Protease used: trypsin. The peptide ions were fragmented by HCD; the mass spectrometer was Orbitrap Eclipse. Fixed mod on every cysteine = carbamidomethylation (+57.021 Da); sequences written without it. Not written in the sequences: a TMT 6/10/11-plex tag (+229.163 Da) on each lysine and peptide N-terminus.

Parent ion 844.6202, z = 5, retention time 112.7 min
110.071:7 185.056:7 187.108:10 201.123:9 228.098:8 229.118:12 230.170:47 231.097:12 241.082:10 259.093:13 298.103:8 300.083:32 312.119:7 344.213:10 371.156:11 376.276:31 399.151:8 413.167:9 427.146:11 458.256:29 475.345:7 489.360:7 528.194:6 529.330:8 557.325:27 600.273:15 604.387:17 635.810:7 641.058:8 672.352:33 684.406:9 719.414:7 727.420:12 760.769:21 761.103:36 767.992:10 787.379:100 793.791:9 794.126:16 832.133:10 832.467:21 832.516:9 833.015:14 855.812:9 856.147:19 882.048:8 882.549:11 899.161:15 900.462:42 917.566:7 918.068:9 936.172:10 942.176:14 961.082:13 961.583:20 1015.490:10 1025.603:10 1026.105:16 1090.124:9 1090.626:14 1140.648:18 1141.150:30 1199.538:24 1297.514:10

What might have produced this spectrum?
NNVDDLDS[Phospho]DVEEADVTEESAVETKKDEVK
Probability: 99%

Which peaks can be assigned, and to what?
{"y1 +K": 376.276, "y2 +V": 475.345, "y3 +E": 604.387, "y4 +D": 719.414, "y7++ +TKK": 767.992, "y8++ +E": 832.516, "y9++ +V": 882.048, "y10++ +A": 917.566, "y11++ +S": 961.082, "y11+++": 641.058, "y12++ +E": 1025.603, "y13++ +E": 1090.124, "y14++ +T": 1140.648, "y14+++": 760.769, "y15+++ +V": 793.791, "y16+++ +D": 832.133, "y17+++ +A": 855.812, "b1 +N": 344.213, "b2 +N": 458.256, "b3 +V": 557.325, "b4 +D": 672.352, "b5 +D": 787.379, "b6 +L": 900.462, "b7 +D": 1015.490, "b9 +S[Phospho]D": 1297.514, "b9-H3PO4": 1199.538, "a3": 529.330, "internal VT": 201.123, "internal DL": 229.118, "internal TE": 231.097, "internal EE-H2O": 241.082, "internal EE": 259.093, "cleaved tag": 230.170, "y14+++ isotope": 761.103, "y15+++ isotope": 794.126, "y16+++ isotope": 832.467, "y8++ isotope": 833.015, "y17+++ isotope": 856.147, "y9++ isotope": 882.549, "y10++ isotope": 918.068, "y11++ isotope": 961.583, "y12++ isotope": 1026.105, "y13++ isotope": 1090.626, "y14++ isotope": 1141.150}

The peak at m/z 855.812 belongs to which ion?
Assignment for m/z 855.812: y17+++, i.e. the last 17 residues (ADVTEESAVETKKDEVK), charge 3+.

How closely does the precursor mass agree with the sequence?
With a calculated m/z of 844.6225, the error comes to -2.8 ppm.

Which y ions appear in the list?
y1, y2, y3, y4, y7, y8, y9, y10, y11, y12, y13, y14, y15, y16 and y17.